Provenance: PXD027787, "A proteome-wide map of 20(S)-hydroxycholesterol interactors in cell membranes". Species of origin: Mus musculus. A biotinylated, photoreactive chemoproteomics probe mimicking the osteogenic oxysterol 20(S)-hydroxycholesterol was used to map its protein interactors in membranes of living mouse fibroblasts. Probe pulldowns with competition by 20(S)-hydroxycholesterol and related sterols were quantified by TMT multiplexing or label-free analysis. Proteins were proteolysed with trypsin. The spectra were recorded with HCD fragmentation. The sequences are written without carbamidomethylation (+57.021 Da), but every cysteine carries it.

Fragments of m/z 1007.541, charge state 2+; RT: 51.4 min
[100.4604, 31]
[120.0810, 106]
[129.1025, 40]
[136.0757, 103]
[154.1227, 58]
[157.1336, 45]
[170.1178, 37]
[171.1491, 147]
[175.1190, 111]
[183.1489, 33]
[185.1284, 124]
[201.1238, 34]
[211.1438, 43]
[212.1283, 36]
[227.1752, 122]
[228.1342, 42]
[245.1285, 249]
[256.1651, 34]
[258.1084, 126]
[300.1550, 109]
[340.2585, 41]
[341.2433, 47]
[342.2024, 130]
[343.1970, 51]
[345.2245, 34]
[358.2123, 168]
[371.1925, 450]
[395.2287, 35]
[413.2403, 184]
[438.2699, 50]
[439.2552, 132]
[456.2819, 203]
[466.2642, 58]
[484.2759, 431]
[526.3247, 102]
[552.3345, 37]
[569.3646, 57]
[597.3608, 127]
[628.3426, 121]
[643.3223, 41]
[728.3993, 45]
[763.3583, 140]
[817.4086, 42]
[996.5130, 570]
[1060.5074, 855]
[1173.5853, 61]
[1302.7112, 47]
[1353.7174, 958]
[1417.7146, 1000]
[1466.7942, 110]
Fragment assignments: y1 +R 175.1190 | y3 +VA 345.2245 | y6 +PGE 628.3426 | y10 1060.5074 | y11 +I 1173.5853 | y13 +PF 1417.7146 | b2 +LA 185.1284 | b3 +A 256.1651 | b4 +D 371.1925 | b5 +L 484.2759 | b6 +L 597.3608 | y10-CH4SO 996.5130 | y13-CH4SO 1353.7174 | y14-CH4SO 1466.7942 | b5-H2O 466.2642 | a2 157.1336 | a4 343.1970 | a5 456.2819 | a6 569.3646 | internal-LP-CO 183.1489 | internal-LP 211.1438 | internal-LL 227.1752 | internal-PF 245.1285 | internal-AAD 258.1084 | internal-ADL 300.1550 | internal-DLL 342.2024 | internal-LPF 358.2123 | internal-ADLL 413.2403 | internal-DLLP 439.2552 | immonium F 120.0810
Plausible peptides:
1. LAADLLPFIPSM(+15.99)TPGEVAR: 99%
Mods: oxidation on M12 | Chemical formula: C91H148N22O27S | Theoretical neutral mass: 2013.0605 Da | Matched intensity: 85% | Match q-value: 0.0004 | From protein: FAST kinase domain-containing protein 4 (Tbrg4, Q91YM4) | Residues: 314-332 | Protein's organism: Mus musculus | Precursor neutral mass: 2013.067 Da | Residues whose order the peaks leave open: L1-A2, P7-F8, P10-T13, P14-E16, V17-A18